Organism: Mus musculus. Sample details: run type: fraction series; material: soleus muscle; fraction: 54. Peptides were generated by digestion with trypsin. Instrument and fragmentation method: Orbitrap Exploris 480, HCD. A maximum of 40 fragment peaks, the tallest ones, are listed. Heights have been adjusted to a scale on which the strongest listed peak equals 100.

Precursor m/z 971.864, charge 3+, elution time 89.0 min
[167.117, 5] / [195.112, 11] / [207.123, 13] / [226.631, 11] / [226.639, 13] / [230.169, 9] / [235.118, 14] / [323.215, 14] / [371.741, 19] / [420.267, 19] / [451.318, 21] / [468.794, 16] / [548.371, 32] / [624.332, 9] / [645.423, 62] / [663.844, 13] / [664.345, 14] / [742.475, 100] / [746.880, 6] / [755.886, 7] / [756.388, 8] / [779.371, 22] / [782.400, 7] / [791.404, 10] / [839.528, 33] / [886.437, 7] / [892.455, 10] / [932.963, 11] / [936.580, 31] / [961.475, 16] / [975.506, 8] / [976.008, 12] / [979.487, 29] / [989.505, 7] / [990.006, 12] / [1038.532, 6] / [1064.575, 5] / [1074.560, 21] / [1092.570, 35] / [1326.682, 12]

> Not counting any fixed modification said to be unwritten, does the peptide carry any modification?
Yes. Modification entry: a TMTpro tag on the N-terminus and a TMTpro tag on K22.

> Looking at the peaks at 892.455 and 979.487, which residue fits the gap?
For a gap of 87.032, the match is serine (S), with residue mass 87.032.

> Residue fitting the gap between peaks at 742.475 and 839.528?
The match is proline (P): gap 97.053, residue mass 97.053.

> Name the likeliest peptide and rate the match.
(+304.21)-TEEDLSLPHPSAPEGLPPPPPK(+304.21) (confidence 99%)

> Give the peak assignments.
451.32: y1 | 548.37: y2 | 645.42: y3 | 323.22: y3++ | 742.48: y4 | 371.74: y4++ | 839.53: y5 | 420.27: y5++ | 936.58: y6 | 468.79: y6++ | 664.35: b3 | 779.37: b4 | 892.46: b5 | 979.49: b6 | 1092.57: b7 | 1326.68: b9 | 663.84: b9++ | 755.89: b11++ | 791.40: b12++ | 932.96: b15++ | 989.51: b16++ | 961.48: b6-H2O | 1074.56: b7-H2O | 746.88: b11-H2O++ | 782.40: b12-H2O++ | 1064.58: a7 | 167.12: internal PP-CO | 195.11: internal PP | 207.12: internal PH-CO | 235.12: internal PH | 756.39: b11++ 13C | 990.01: b16++ 13C

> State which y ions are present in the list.
y1, y2, y3, y4, y5 and y6.